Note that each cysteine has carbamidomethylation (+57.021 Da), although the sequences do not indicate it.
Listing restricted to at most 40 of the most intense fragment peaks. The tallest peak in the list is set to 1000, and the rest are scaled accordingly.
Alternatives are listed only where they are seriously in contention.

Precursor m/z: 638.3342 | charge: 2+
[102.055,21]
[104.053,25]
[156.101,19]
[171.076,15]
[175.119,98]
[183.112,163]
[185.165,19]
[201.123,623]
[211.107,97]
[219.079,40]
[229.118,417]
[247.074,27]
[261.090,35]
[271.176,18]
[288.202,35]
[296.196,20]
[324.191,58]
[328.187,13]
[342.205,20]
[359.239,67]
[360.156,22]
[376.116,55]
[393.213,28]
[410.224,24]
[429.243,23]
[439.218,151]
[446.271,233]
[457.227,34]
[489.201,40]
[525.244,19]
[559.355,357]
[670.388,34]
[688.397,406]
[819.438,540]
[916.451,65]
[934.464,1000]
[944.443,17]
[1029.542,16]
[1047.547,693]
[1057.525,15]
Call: EVIDMELSALR (near certain)
Monoisotopic mass: 1274.6540 Da; Error: -0.1 ppm; Cleavages seen: 9 of 10; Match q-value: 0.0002
Annotation: a1 = 102.06, immonium M = 104.05, y1 = 175.12, a2 = 201.12, b2-H2O = 211.11, internal DM-CO = 219.08, b2 = 229.12, internal DM = 247.07, internal ME = 261.09, y2-NH3 = 271.18, y2 = 288.20, b3-H2O = 324.19, internal VID = 328.19, b3 = 342.21, y3 = 359.24, internal IDM = 360.16, internal DME = 376.12, y7^2+ = 410.22, y4-NH3 = 429.24, b4-H2O = 439.22, y4 = 446.27, b4 = 457.23, internal IDME = 489.20, y5 = 559.36, y6-H2O = 670.39, y6 = 688.40, y7 = 819.44, y8-H2O = 916.45, y8 = 934.46, y9-H2O = 1029.54, y9 = 1047.55

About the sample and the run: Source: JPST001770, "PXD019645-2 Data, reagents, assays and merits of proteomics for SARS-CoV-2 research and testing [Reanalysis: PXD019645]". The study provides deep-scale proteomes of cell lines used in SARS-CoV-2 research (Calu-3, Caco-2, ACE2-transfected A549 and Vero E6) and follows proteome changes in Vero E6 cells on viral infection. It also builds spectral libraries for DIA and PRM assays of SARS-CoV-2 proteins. Protease: trypsin. Mass spectrometer used: Orbitrap Fusion Lumos.